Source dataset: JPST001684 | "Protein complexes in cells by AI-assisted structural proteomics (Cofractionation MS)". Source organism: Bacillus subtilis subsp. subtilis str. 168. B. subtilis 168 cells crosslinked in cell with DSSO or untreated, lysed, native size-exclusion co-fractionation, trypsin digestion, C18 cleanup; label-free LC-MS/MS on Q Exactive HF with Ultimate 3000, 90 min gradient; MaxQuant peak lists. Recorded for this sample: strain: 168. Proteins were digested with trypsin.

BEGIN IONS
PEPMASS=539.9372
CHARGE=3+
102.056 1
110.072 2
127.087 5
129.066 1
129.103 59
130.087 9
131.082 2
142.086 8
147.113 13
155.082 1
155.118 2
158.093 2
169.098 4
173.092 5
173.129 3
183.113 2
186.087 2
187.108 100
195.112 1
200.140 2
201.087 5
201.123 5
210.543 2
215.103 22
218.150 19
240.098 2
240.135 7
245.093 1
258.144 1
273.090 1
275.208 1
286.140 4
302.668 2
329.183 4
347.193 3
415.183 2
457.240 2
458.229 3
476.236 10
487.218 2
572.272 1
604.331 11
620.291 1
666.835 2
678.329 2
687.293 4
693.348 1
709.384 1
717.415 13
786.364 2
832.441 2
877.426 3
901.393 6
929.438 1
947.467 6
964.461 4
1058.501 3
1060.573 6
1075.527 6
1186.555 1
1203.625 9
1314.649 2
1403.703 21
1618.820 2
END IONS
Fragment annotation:
- 147.11: y1
- 218.15: y2
- 347.19: y3
- 476.24: y4
- 604.33: y5
- 302.67: y5 2+
- 717.42: y6
- 832.44: y7
- 947.47: y8
- 1075.53: y9
- 1203.63: y10
- 666.84: y11 2+
- 1403.70: y12
- 215.10: b2
- 286.14: b3
- 415.18: b4
- 786.36: b7
- 901.39: b8
- 129.10: y1-H2O
- 130.09: y1-NH3
- 200.14: y2-H2O
- 201.12: y2-NH3
- 329.18: y3-H2O
- 458.23: y4-H2O
- 1058.50: y9-NH3
- 1314.65: y11-H2O
- 693.35: y12-H2O 2+
- 187.11: a2
- 258.14: a3
- 173.09: AE-CO internal
- 201.09: AE internal
- 457.24: AEKQ internal
- 487.22: KQDD internal
- 102.06: imm E
Rank 1: DVAEKQDDIKEEAK (99%)
Modified residues: none
Elemental formula: C67H112N18O28
Theoretical neutral mass: 1616.7893 Da
Precursor mass error: +0.3 ppm
Cleavages seen: 12 of 13
Protein: Glycine--tRNA ligase beta subunit (glyS, P54381)
Protein positions: 60-73
Protein's organism: Bacillus subtilis
Neutral mass: 1616.790 Da
Residues the ladder does not order: D1-V2